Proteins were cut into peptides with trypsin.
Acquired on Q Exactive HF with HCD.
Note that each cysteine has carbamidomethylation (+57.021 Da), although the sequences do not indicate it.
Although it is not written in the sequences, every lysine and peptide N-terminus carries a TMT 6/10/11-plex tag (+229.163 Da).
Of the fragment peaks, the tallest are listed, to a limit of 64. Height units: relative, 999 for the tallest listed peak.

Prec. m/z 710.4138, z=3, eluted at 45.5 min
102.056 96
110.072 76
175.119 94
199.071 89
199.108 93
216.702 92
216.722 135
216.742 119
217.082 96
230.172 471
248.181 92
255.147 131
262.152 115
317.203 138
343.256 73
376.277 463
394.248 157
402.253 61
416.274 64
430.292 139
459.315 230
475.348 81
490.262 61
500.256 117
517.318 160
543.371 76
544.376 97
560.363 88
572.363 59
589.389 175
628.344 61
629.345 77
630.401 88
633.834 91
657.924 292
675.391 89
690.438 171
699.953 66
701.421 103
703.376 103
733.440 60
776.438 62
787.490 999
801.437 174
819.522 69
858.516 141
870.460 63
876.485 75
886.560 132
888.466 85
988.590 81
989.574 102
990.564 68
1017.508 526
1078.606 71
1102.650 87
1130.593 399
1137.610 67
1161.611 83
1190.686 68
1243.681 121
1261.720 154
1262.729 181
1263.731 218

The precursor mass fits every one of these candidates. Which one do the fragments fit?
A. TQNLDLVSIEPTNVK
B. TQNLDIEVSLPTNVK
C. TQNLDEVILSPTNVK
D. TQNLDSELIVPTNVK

The answer is D. Ion matches (b and y): 7 for A, 7 for B, 7 for C and 12 for D.

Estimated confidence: 99%
Assigned peaks:
E immonium: 102.056
tag ion: 230.172
y1: 376.277
y5^2+: 394.248
y2: 475.348
y3-NH3: 572.363
y3: 589.389
y4: 690.438
y5: 787.490
b5: 801.437
b6-H2O: 870.460
y6: 886.560
b6: 888.466
b7: 1017.508
b8: 1130.593
b9: 1243.681